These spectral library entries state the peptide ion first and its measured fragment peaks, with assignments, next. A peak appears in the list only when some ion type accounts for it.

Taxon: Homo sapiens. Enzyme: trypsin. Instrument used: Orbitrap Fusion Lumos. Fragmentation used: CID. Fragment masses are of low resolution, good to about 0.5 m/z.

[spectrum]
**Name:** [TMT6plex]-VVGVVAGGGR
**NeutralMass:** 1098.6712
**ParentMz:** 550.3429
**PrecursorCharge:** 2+
m/z            Intensität (%) Zuordnung
301.20         26             a1
329.11         75             b1
346.03         4              y4
400.10         11             a2
417.15         12             y5
428.14         32             b2
429.09         6              b2 isotope
485.25         17             b3
486.15         4              b3 isotope
516.10         15             y6
541.36         46             parent-H2O++
556.29         4              a4
584.14         33             b4
585.15         9              b4 isotope
672.16         54             y8
673.16         11             y8 isotope
683.24         37             b5
684.21         8              b5 isotope
754.30         26             b6
755.31         5              b6 isotope
771.27         100            y9
772.25         23             y9 isotope
811.38         12             b7
868.33         10             b8
925.29         9              b9
926.25         6              b9 isotope
Est. probability: 0.99

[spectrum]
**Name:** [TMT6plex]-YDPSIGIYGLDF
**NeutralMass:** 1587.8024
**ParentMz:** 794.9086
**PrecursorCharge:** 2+
m/z            Intensität (%) Zuordnung
451.11         10             y4
508.03         17             b2
614.04         33             y5
614.99         17             y5 isotope
674.04         10             b4-H2O
727.23         12             y6
777.15         100            a5
783.98         54             y7
785.44         38             parent-H2O++
805.18         38             b5
806.02         10             b5 isotope
975.26         77             b7
976.29         33             b7 isotope
1138.45        28             b8
Est. probability: 0.99

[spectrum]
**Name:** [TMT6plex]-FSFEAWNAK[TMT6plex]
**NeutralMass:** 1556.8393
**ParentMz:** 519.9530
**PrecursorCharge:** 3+
m/z            Intensität (%) Zuordnung
281.15         18             y3++
370.71         5              b4++
374.33         30             y4++
376.20         70             y1
377.40         10             y1 isotope
406.10         19             b5++
409.64         4              y5++
430.16         4              y2-NH3
447.16         64             y2
448.26         10             y2 isotope
490.27         13             b6-H2O++
499.27         91             b6++
514.01         15             parent-H2O+++
544.17         21             y3-NH3
556.16         19             b7++
561.23         41             y3
562.23         10             y3 isotope
591.78         100            b8++ or y8++
593.12         4              b3-H2O
730.29         8              y4-NH3
740.25         20             b4
741.20         5              b4 isotope
793.35         4              b5-H2O
811.26         82             b5
812.40         21             b5 isotope
997.31         9              b6
Est. probability: 0.99